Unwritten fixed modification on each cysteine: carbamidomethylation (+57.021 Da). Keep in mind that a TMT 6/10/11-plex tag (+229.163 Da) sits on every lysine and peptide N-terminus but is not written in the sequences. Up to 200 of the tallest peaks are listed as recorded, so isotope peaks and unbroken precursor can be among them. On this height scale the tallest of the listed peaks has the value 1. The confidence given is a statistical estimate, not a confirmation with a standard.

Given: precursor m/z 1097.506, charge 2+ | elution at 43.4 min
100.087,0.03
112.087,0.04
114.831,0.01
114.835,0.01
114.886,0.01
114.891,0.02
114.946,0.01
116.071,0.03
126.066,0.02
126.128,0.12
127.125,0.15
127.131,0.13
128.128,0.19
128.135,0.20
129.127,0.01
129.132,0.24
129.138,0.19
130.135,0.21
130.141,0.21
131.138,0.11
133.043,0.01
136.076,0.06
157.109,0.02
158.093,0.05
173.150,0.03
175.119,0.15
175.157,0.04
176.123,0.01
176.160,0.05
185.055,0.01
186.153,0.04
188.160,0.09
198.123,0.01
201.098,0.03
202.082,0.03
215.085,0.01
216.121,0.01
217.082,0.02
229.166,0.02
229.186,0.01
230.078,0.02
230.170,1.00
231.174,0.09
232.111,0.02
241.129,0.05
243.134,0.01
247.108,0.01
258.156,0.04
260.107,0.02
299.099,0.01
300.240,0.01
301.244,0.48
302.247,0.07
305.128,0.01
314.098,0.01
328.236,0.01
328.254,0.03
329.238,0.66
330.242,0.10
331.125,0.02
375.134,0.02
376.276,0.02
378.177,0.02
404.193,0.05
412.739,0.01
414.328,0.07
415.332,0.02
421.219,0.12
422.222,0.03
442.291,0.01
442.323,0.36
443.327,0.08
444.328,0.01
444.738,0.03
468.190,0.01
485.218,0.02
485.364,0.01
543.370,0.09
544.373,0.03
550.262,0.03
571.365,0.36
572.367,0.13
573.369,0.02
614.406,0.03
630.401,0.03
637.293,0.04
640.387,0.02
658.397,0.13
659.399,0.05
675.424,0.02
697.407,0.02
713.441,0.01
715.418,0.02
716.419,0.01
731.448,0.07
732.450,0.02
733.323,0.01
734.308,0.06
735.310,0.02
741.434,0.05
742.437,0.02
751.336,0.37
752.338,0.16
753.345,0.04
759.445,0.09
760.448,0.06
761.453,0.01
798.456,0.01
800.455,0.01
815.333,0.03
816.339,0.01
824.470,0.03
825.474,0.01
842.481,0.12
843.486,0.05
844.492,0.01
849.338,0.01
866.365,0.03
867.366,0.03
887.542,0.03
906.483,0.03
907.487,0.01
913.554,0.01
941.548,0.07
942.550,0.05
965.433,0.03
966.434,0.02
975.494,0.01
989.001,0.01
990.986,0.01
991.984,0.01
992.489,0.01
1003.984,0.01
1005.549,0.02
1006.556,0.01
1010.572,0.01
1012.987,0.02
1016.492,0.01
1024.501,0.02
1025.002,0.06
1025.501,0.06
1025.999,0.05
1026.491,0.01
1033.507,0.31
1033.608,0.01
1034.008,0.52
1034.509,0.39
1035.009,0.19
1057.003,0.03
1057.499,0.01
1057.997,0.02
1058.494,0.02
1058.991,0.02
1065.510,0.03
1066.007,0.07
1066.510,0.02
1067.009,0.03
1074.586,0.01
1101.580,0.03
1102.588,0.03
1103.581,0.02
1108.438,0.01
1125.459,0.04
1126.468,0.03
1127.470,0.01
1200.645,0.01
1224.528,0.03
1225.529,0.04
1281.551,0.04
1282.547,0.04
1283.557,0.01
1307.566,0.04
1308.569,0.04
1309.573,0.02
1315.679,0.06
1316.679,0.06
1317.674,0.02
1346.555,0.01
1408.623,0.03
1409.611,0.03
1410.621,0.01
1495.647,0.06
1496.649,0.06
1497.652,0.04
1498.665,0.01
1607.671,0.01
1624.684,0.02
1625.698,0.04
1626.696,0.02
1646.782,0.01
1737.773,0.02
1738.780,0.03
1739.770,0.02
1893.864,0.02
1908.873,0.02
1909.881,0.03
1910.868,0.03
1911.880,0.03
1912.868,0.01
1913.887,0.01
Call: VLESTM(+15.99)VCVDNSEYM(+15.99)R
Assignment confidence: 0.99
Could also be: n/a
Modifications: oxidation on M6 and oxidation on M15
Molecular formula: C87[13C]4H149N22[15N]O33S3
Matched intensity: 68%
Protein match: 26S proteasome non-ATPase regulatory subunit 4 (Psmd4, O35226)
Order taken from the database: C8-D10, N11-E13, Y14-M15
What each peak is: 112.087 (imm. R-NH3); 126.128 (reporter); 127.125 (reporter); 127.131 (reporter); 128.128 (reporter); 128.135 (reporter); 129.127 (reporter); 129.132 (reporter); 129.138 (reporter); 130.135 (reporter); 130.141 (reporter); 131.138 (reporter); 133.043 (imm. C(cam)); 136.076 (imm. Y); 157.109 (y1-H2O); 158.093 (y1-NH3); 175.119 (y1); 176.123 (y1 13C); 230.170 (tag ion); 231.174 (tag ion 13C); 258.156 (y2-CH4SO); 301.244 (a1); 302.247 (a1 13C); 305.128 (y2-NH3); 329.238 (b1); 330.242 (b1 13C); 331.125 (NSE internal); 375.134 (CVD internal); 414.328 (a2); 415.332 (a2 13C); 421.219 (y3-CH4SO); 422.222 (y3-CH4SO 13C); 442.323 (b2); 443.327 (b2 13C); 444.328 (b2 13C2); 468.190 (y3-NH3); 485.218 (y3); 543.370 (a3); 544.373 (a3 13C); 550.262 (y4-CH4SO); 571.365 (b3); 572.367 (b3 13C); 573.369 (b3 13C2); 630.401 (a4); 637.293 (y5-CH4SO); 640.387 (b4-H2O); 658.397 (b4); 659.399 (b4 13C); 731.448 (a5); 732.450 (a5 13C); 741.434 (b5-H2O); 742.437 (b5-H2O 13C); 751.336 (y6-CH4SO); 752.338 (y6-CH4SO 13C); 753.345 (y6-CH4SO 13C2); 759.445 (b5); 760.448 (b5 13C); 761.453 (b5 13C2); 815.333 (y6); 816.339 (y6 13C); 842.481 (b6-CH4SO); 843.486 (b6-CH4SO 13C); 844.492 (b6-CH4SO 13C2); 866.365 (y7-CH4SO); 867.366 (y7-CH4SO 13C); 906.483 (b6); 907.487 (b6 13C); 941.548 (b7-CH4SO); 942.550 (b7-CH4SO 13C); 965.433 (y8-CH4SO); 966.434 (y8-CH4SO 13C); 1005.549 (b7); 1006.556 (b7 13C); 1065.510 (precursor-CH4SO^2+); 1066.007 (precursor-CH4SO^2+ 13C); 1066.510 (precursor-CH4SO^2+ 13C2); 1067.009 (precursor-CH4SO^2+ 13C3); 1101.580 (b8-CH4SO); 1102.588 (b8-CH4SO 13C); 1125.459 (y9-CH4SO); 1126.468 (y9-CH4SO 13C); 1127.470 (y9-CH4SO 13C2); 1200.645 (b9-CH4SO); 1224.528 (y10-CH4SO); 1225.529 (y10-CH4SO 13C); 1315.679 (b10-CH4SO); 1316.679 (b10-CH4SO 13C); 1317.674 (b10-CH4SO 13C2)

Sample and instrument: This one is from Mus musculus. The digesting enzyme was trypsin. Which instrument and fragmentation? Q Exactive and HCD.